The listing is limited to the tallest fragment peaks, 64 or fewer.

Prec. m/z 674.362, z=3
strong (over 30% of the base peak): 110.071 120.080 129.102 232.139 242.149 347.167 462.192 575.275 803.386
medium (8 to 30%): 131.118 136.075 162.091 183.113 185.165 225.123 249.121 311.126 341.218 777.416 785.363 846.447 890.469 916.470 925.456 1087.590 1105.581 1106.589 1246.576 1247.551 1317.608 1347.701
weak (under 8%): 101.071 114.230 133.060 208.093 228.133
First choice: IQVILHADQSLEVIDDGR
Certainty: 0.99
Mods: none | Formula: C87H145N25O30 | Intensity explained: 68% | Bonds covered: 10 of 17 | From protein: DNA topoisomerase 4 subunit B (parE, Q9KPD9) | Measured neutral mass: 2020.064 Da | Order not fixed by the main ion series: I1-Q2, I4-H6, D8-S10, E12-V13, G17-R18
Assignments:
  101.071 imm Q
  110.071 imm H
  225.123 b2-NH3+
  228.133 int(QV)
  232.139 y2+
  242.149 b2+
  341.218 b3+
  347.167 y3+
  462.192 y4+
  575.275 y5+
  803.386 y7+
  890.469 y16++
  916.470 y8+
  1087.590 b10-H2O+
  1105.581 b10+
  1106.589 b10+ M+1
  1246.576 y11+
  1317.608 y12+

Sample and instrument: The sample analysed here came from Vibrio cholerae O1 biovar El Tor str. N16961. Sample conditions: material: cell lysate immunoprecipitate; genotype: wild type with SPA-tagged vcdP over-expression plasmid; treatment: anti-FLAG pull-down; medium: LB; time: mid-log phase. Digestion of the proteins employed trypsin. Fragmentation was carried out by HCD, with Q Exactive Plus as the instrument.